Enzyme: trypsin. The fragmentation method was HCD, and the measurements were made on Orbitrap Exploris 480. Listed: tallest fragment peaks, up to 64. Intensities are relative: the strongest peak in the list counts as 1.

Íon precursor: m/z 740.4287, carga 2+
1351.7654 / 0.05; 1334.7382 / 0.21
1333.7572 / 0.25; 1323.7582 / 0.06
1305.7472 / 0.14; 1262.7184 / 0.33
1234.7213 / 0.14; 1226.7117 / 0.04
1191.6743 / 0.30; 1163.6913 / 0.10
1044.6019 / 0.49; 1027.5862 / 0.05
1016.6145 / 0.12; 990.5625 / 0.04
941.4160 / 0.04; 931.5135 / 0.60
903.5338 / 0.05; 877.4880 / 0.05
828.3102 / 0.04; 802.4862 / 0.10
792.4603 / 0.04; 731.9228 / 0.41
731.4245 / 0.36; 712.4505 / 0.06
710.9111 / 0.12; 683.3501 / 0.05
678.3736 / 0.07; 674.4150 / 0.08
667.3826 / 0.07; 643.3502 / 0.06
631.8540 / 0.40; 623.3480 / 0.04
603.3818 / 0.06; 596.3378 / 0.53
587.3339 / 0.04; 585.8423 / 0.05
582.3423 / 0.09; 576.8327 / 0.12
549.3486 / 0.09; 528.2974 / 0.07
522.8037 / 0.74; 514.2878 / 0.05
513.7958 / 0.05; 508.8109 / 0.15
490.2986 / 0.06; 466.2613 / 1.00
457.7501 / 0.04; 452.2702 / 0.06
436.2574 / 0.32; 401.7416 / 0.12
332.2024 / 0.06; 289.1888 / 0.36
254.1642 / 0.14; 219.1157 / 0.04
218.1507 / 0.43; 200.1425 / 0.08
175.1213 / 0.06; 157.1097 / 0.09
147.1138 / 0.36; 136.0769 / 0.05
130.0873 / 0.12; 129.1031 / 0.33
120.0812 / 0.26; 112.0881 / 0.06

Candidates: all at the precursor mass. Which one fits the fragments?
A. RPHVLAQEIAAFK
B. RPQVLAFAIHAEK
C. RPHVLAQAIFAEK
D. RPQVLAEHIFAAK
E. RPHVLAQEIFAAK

Answer: E, RPHVLAQEIFAAK. Matched fragment ions of the b and y series: 18 for A, 6 for B, 12 for C, 18 for D and 24 for E.

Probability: 0.99
What each peak is:
147.1138: y1
218.1507: y2
289.1888: y3
436.2574: y4
549.3486: y5
678.3736: y6
877.4880: y8
990.5625: y9
1226.7117: y11
1323.7582: y12
254.1642: b2
490.2986: b4
603.3818: b5
674.4150: b6
802.4862: b7
401.7416: b7 2+
931.5135: b8
466.2613: b8 2+
1044.6019: b9
522.8037: b9 2+
1191.6743: b10
596.3378: b10 2+
1262.7184: b11
631.8540: b11 2+
1333.7572: b12
667.3826: b12 2+
129.1031: y1-H2O
130.0873: y1-NH3
200.1425: y2-H2O
1305.7472: y12-H2O
457.7501: b8-NH3 2+
1027.5862: b9-NH3
513.7958: b9-H2O 2+
514.2878: b9-NH3 2+
587.3339: b10-H2O 2+
623.3480: b11-NH3 2+
1016.6145: a9
1234.7213: a11
731.4245: prec-H2O 2+
731.9228: prec-NH3 2+
219.1157: internal FA
112.0881: immonium R-NH3
120.0812: immonium F